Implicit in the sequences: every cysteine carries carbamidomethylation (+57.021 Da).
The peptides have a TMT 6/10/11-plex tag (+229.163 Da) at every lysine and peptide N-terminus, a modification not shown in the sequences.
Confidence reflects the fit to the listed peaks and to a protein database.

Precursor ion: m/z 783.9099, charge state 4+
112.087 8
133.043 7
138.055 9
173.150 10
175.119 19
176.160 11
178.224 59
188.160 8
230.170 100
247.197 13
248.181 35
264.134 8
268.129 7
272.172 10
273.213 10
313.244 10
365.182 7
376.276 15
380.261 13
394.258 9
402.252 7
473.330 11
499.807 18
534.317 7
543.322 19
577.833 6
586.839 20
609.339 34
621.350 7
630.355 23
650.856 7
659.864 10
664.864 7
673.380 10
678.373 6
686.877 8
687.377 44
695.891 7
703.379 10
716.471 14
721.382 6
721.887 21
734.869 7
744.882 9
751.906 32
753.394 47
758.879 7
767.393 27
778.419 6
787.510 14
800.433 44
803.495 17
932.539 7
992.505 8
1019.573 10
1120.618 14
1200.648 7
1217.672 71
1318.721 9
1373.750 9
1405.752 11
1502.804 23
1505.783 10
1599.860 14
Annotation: {"immonium R-NH3": 112.087, "immonium C(cam)": 133.043, "y1": 175.119, "intact tag": 230.170, "y2": 272.172, "b3^2": 394.258, "y5^2": 402.252, "b5^2": 499.807, "b6-H2O^2": 534.317, "b6^2": 543.322, "b7-H2O^2": 577.833, "b7^2": 586.839, "y9^2": 609.339, "b8-H2O^2": 621.350, "b8^2": 630.355, "y10-H2O^2": 650.856, "y10^2": 659.864, "b9-H2O^2": 678.373, "b9^2": 687.377, "y11^2": 703.379, "b2": 716.471, "y12^2": 751.906, "b10-NH3^2": 758.879, "b10^2": 767.393, "b3": 787.510, "y13^2": 800.433, "y5": 803.495, "y6": 932.539, "y7": 1019.573, "y8": 1120.618, "y9-NH3": 1200.648, "y9": 1217.672, "y10": 1318.721, "b9": 1373.750, "y11": 1405.752, "y12": 1502.804, "y13": 1599.860}
Possible identities:
1. EKAPNSSSNCPPSTPTSESSKPR (99%)
Modified residues: only the fixed ones
Formula: C122[13C]12H221N34[15N]3O46S
Error: -0.7 ppm
Matched intensity: 65%
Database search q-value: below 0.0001
Protein's organism: Mus musculus
Order not fixed by the main ion series: E1-K2, P4-N5, S19-K21

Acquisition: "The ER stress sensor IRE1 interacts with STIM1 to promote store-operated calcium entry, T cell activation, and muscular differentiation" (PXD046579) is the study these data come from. Sample from Mus musculus. Conditions of this sample: strain: mouse embryonic fibroblasts; material: cells; medium: 25 mM glucose medium; extract: Fe-NTA phosphopeptide enrichment; mixed genotypes: IRE1 knockout and IRE1 knockout with IRE1-HA re-expression. Protease for the digest: trypsin. The instrument in this experiment was Orbitrap Fusion Lumos; ions were fragmented by HCD.